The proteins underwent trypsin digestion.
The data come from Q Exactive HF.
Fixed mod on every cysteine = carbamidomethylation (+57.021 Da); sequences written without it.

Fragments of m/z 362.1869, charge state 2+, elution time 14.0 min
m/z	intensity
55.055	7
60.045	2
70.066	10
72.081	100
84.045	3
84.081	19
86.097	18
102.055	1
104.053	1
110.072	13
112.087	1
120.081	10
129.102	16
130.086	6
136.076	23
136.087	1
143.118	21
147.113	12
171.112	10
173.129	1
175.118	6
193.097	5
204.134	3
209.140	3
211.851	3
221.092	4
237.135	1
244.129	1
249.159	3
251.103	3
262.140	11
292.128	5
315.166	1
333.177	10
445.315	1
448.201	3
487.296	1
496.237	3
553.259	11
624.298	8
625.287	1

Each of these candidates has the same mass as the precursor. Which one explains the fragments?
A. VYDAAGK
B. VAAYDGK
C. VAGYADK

Best fit: C

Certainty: very strong, 99%
Fragment assignments:
ion	m/z
y1	147.113
y2	262.140
y3	333.177
y4	496.237
y5	553.259
y6	624.298
b2	171.112
y1-H2O	129.102
y1-NH3	130.086
y2-H2O	244.129
y3-H2O	315.166
a2	143.118
int GY-CO	193.097
int GY	221.092
int AGY	292.128
immonium V	72.081
immonium K-NH3	84.081
immonium Y	136.076